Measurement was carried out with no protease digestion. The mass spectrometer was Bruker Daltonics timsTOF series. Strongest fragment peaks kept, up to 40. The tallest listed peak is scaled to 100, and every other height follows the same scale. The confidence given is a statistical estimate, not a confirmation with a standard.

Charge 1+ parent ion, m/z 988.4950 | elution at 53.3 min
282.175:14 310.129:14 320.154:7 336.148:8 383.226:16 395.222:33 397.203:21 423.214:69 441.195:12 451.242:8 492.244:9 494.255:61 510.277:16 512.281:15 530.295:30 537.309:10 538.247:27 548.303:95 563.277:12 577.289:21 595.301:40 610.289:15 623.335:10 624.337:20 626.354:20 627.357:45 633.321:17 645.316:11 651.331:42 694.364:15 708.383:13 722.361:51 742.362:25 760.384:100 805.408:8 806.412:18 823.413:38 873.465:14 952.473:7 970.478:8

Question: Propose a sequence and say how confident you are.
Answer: DLPDPIATF (firm)

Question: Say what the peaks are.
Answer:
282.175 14 int(PIA)
310.129 14 ?
320.154 7 y3-H2O
336.148 8 ?
383.226 16 int(PIAT)
395.222 33 ?
397.203 21 int(DPIA)
423.214 69 int(LPDP)
441.195 12 b4
451.242 8 ?
492.244 9 ?
494.255 61 int(PDPIA)
510.277 16 ?
512.281 15 ?
530.295 30 y5-H2O
537.309 10 ?
538.247 27 b5
548.303 95 y5
563.277 12 ?
577.289 21 ?
595.301 40 int(PDPIAT)
610.289 15 ?
623.335 10 a6
624.337 20 ?
626.354 20 ?
627.357 45 ?
633.321 17 b6-H2O
645.316 11 y6-H2O
651.331 42 b6
694.364 15 a7
708.383 13 ?
722.361 51 b7
742.362 25 ?
760.384 100 y7
805.408 8 b8-H2O
806.412 18 ?
823.413 38 b8
873.465 14 y8
952.473 7 ?
970.478 8 prec-H2O

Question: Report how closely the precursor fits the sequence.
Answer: The theoretical value, m/z 988.4986, yields a relative error of -3.6 ppm.

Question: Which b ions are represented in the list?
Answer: b4, b5, b6, b7 and b8.

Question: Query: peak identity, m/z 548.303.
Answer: Assignment for m/z 548.303: y5, i.e. the last 5 residues (PIATF), charge 1+.